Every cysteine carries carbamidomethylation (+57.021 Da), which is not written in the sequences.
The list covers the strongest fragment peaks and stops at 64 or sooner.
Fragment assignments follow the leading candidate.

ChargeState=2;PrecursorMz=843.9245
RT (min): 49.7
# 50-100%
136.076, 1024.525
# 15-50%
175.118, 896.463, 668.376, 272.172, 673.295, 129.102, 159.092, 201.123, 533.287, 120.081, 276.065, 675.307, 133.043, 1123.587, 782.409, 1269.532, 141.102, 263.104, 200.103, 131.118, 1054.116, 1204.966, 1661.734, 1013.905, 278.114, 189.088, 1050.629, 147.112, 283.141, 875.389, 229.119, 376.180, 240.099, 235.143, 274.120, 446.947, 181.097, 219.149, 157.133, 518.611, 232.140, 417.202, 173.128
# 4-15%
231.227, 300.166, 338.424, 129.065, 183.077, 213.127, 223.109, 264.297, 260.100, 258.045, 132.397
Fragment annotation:
175.118  y1
272.172  y2
668.376  y6
782.409  y7
896.463  y8
1024.525  y9
1123.587  y10
189.088  b2
417.202  b4
120.081  imm(F)
Interpretation: STLDFVQNNPGELPR
How sure: almost certain
Calculated mass: 1685.8373 Da
Intensity explained: 27%
Organism: Elysia crispata
Neutral mass: 1685.834 Da

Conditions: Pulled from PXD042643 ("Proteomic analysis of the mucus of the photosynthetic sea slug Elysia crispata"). The biological source of the sample is Elysia crispata. Sample details: material: mucus; time: adult. Proteolysis was carried out with trypsin. The instrument was Q Exactive, and the fragmentation method was HCD.